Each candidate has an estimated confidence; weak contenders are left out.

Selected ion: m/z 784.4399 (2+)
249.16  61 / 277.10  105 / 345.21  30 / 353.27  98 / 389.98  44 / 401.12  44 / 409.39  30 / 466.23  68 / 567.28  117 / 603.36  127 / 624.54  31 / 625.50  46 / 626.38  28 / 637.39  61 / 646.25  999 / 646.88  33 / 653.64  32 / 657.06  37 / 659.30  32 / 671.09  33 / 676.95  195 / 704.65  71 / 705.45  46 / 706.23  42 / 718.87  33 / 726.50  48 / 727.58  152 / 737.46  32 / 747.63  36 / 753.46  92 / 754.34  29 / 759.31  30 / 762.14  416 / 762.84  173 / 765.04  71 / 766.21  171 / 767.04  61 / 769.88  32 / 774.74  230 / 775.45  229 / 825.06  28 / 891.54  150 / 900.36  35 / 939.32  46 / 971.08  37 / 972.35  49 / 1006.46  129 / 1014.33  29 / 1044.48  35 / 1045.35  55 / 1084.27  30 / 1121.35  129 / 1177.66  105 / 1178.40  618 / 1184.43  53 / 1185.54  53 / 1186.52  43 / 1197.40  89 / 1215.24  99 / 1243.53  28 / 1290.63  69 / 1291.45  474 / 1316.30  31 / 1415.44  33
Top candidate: IYIGDDNPLTLTVK[Label:13C(6)]
Assignment confidence: 99%
PTMs: a heavy SILAC label on K14
Monoisotopic mass: 1566.8601 Da
Error: +3.3 ppm
Intensity explained: 55%
Cleavages seen: 9 of 13
From protein: Integrin alpha-V (Itgav, P43406)
Location: 647-660
Protein's organism: Mus musculus
Observed mass: 1566.865 Da
Fragment annotation:
249.16 → a2
277.10 → b2
353.27 → y3
389.98 → b3
466.23 → y4
567.28 → y5
646.25 → y12++
659.30 → b6-H2O
676.95 → b6
759.31 → y7-H2O
775.45 → parent-H2O++
891.54 → y8
1006.46 → y9
1121.35 → y10
1178.40 → y11
1197.40 → b11-H2O
1215.24 → b11
1291.45 → y12
1415.44 → b13

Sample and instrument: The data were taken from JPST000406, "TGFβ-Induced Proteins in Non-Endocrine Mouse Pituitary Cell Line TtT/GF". The origin of the sample is Mus musculus. The proteins were cleaved with trypsin. Acquisition was done on LTQ Orbitrap. Fragment m/z values are accurate only to about 0.5.